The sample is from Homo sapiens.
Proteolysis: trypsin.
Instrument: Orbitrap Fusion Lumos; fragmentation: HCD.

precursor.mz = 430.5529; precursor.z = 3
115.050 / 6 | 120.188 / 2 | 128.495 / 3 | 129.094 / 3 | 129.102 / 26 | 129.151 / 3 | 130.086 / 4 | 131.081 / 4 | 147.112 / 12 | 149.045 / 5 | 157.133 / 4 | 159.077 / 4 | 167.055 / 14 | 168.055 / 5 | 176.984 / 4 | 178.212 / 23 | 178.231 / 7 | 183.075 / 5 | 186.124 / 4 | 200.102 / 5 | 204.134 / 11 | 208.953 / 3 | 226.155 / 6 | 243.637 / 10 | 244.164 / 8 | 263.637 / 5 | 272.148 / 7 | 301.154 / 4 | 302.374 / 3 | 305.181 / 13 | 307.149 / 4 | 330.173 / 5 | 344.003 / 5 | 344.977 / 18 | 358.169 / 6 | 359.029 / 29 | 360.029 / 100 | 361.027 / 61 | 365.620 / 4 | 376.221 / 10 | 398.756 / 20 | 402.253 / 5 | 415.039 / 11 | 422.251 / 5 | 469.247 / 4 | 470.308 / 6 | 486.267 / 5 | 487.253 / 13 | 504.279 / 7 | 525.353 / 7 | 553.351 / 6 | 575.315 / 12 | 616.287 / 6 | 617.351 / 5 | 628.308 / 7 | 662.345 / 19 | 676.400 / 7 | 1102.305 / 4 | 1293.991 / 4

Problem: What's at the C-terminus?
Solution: Lysine [K].

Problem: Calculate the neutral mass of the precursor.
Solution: 1288.637 Da, found by subtracting 1.00728 from the m/z and multiplying the difference by 3.

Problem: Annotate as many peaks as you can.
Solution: 147.11 (y1 +K), 204.13 (y2 +G), 305.18 (y3 +T), 376.22 (y4 +A), 504.28 (y5 +Q), 575.32 (y6 +A), 662.35 (y7 +S), 115.05 (b2 +GG), 628.31 (b6), 358.17 (b7(2+) +S), 129.10 (y1-H2O), 130.09 (y1-NH3), 186.12 (y2-H2O), 486.27 (y5-H2O), 487.25 (y5-NH3), 243.64 (y5-H2O(2+))

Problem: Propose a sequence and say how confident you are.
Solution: GGGK(+114.04)DVSAQATGK
Estimated confidence: secure

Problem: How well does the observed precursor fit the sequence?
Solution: Theory gives m/z 430.5530; the error is then -0.2 ppm.

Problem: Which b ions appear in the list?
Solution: b2, b6 and b7.

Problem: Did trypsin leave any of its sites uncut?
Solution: It has none.

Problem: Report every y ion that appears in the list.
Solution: y1, y2, y3, y4, y5, y6 and y7.